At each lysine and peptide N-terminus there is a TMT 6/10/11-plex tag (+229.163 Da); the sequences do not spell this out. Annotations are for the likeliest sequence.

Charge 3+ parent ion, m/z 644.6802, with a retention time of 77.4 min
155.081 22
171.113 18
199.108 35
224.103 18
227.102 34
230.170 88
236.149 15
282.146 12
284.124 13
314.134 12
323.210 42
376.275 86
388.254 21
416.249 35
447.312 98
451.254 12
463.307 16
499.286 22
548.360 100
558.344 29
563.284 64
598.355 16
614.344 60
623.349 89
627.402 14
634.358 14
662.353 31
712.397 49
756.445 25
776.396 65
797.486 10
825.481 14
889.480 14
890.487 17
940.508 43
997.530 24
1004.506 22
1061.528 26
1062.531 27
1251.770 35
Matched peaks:
- y1, 376.275
- y2, 447.312
- y3, 548.360
- y4²⁺, 323.210
- b1, 416.249
- b2, 563.284
- b3, 662.353
- b4, 776.396
- b5, 889.480
- b6, 1004.506
- b7, 1061.528
- y4-H2O, 627.402
- y5-H2O, 756.445
- b2-CH4SO, 499.286
- b3-CH4SO, 598.355
- b4-CH4SO, 712.397
- b5-CH4SO, 825.481
- b6-CH4SO, 940.508
- b7-CH4SO, 997.530
- a1, 388.254
- a3, 634.358
- precursor-CH4SO³⁺, 623.349
- GP internal, 155.081
- PT-CO internal, 171.113
- PT internal, 199.108
- PE internal, 227.102
- GPE internal, 284.124
- tag ion, 230.170
- b7 13C, 1062.531
Ranking:
1) WM[Oxidation]VNIDGPEPTAK, 0.99
Modifications: oxidation on M2
Chemical formula: C81[13C]8H140N18[15N]2O25S
Calculated mass: 1931.0228 Da
Share of listed intensity explained: 83%
Backbone bonds with an ion: 11 of 12
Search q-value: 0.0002
Protein match: Stretchin-Mlck, isoform R (Strn-Mlck, A1ZA73)
Position in protein: 1528-1540
Organism: Drosophila melanogaster
Precursor neutral mass: 1931.019 Da
Order taken from the database: P8-E9

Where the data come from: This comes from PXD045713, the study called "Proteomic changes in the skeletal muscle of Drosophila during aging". Species of origin: Drosophila melanogaster. Sample conditions: run type: fraction series; strain: w1118; material: thorax (skeletal muscle), male; mixed conditions: age 1 week and 8 weeks; fraction: 1. The peptides result from digestion with trypsin. Spectra were acquired by HCD fragmentation; the instrument was Orbitrap Fusion.